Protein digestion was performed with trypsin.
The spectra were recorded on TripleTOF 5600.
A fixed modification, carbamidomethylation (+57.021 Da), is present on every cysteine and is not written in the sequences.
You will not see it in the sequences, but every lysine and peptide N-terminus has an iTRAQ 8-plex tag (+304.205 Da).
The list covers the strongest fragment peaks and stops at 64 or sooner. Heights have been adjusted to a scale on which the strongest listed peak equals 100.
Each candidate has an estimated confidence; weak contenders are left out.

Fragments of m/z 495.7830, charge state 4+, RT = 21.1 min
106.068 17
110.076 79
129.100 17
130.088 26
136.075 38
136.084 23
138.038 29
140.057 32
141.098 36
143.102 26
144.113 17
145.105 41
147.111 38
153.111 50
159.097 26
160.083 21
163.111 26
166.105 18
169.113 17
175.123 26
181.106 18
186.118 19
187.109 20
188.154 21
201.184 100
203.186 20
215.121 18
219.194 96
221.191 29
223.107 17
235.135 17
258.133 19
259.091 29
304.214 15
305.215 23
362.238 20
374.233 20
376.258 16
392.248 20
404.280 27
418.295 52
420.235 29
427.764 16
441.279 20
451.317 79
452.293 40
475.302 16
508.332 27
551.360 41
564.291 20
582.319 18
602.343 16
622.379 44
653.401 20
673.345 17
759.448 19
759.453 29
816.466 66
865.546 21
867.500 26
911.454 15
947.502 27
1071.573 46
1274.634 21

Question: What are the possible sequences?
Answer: FVAHGMPTEAALK
Est. probability: 98%
Other contenders: none close

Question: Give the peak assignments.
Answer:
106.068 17 unknown
110.076 79 unknown
129.100 17 unknown
130.088 26 unknown
136.075 38 unknown
136.084 23 unknown
138.038 29 unknown
140.057 32 unknown
141.098 36 unknown
143.102 26 unknown
144.113 17 unknown
145.105 41 unknown
147.111 38 unknown
153.111 50 unknown
159.097 26 unknown
160.083 21 unknown
163.111 26 unknown
166.105 18 unknown
169.113 17 unknown
175.123 26 unknown
181.106 18 unknown
186.118 19 unknown
187.109 20 unknown
188.154 21 unknown
201.184 100 unknown
203.186 20 unknown
215.121 18 unknown
219.194 96 unknown
221.191 29 unknown
223.107 17 unknown
235.135 17 unknown
258.133 19 unknown
259.091 29 unknown
304.214 15 unknown
305.215 23 unknown
362.238 20 unknown
374.233 20 unknown
376.258 16 unknown
392.248 20 unknown
404.280 27 unknown
418.295 52 unknown
420.235 29 unknown
427.764 16 unknown
441.279 20 unknown
451.317 79 y1
452.293 40 unknown
475.302 16 unknown
508.332 27 unknown
551.360 41 b2
564.291 20 unknown
582.319 18 unknown
602.343 16 y9-H2O(2+)
622.379 44 b3
653.401 20 unknown
673.345 17 b10(2+)
759.448 19 b4
759.453 29 unknown
816.466 66 b5
865.546 21 unknown
867.500 26 unknown
911.454 15 unknown
947.502 27 b6
1071.573 46 unknown
1274.634 21 b9

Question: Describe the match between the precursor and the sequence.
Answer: Error in ppm: -4.8 (calculated m/z 495.7854).